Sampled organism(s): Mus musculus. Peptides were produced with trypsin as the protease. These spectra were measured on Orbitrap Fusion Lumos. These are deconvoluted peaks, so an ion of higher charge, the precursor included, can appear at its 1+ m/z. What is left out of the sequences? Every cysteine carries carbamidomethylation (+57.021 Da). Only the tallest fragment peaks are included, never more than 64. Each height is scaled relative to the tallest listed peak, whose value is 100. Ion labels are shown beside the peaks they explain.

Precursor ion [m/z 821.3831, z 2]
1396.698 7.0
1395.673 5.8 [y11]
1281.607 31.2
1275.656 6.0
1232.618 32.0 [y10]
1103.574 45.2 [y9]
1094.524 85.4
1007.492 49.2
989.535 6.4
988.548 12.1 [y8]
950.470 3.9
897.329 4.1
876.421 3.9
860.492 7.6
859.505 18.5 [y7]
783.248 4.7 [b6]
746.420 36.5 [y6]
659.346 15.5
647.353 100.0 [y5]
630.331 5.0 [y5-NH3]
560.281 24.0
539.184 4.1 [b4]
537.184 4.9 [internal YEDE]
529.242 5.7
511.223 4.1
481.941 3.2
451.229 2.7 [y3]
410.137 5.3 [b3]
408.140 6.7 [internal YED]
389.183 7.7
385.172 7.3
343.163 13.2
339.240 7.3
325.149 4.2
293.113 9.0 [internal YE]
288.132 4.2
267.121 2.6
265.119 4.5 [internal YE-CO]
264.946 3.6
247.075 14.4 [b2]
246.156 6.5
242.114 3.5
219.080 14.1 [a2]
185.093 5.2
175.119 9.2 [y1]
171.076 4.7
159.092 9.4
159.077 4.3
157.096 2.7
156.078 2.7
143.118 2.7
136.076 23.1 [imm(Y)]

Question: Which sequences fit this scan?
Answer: DMYEDELVPVFER (0.90)

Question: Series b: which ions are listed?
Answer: b2, b3, b4 and b6.

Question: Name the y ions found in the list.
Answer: y1, y3, y5, y6, y7, y8, y9, y10 and y11.